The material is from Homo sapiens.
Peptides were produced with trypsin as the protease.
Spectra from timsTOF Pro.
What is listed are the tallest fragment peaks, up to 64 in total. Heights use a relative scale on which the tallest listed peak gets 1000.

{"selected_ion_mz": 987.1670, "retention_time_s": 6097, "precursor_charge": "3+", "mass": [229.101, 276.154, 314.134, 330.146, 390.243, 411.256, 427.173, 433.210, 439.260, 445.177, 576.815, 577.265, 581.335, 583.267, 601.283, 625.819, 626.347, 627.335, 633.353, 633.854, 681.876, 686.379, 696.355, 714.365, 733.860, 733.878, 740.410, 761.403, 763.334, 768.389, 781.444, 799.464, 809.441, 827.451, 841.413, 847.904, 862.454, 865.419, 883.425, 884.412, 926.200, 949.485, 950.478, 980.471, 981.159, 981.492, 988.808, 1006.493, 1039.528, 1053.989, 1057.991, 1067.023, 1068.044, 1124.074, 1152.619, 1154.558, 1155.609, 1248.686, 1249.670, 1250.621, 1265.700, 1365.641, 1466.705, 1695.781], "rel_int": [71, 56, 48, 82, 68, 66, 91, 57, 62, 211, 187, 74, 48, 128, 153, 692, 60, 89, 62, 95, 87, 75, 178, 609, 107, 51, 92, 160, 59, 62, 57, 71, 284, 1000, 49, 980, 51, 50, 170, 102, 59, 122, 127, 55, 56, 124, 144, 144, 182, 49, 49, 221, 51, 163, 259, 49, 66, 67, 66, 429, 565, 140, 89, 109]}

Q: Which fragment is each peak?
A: y2 (276.154), y7 (761.403), y8 (862.454), y9 (949.485), y10 (1006.493), y12 (1250.621), y12++ (625.819), y13 (1365.641), y14 (1466.705), y14++ (733.860), y16++ (847.904), y20++ (1067.023), b6 (601.283), b7 (714.365), b8 (827.451), b10 (1039.528), b11 (1152.619), b12 (1265.700), b6-H2O (583.267), b7-H2O (696.355), b8-H2O (809.441), prec-H2O+++ (981.159), prec-NH3+++ (981.492), internal PM (229.101), internal PDT (314.134), internal PMT (330.146), internal PMTD (445.177), internal PFGSTS (577.265), internal PDTSLL (627.335)

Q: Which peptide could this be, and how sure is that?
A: SPDTSLLLPDLLPMTDPFGSTSDAVIEK
Confidence: 98%

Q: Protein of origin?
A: AP2-associated protein kinase 1 (AAK1, Q2M2I8), residues 797 to 824.

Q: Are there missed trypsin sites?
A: None.

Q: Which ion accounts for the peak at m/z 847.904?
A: m/z 847.904 is y16++: the last 16 residues (PMTDPFGSTSDAVIEK), charge 2+.

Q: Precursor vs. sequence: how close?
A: m/z calculated: 987.1667. Resulting error: +0.3 ppm.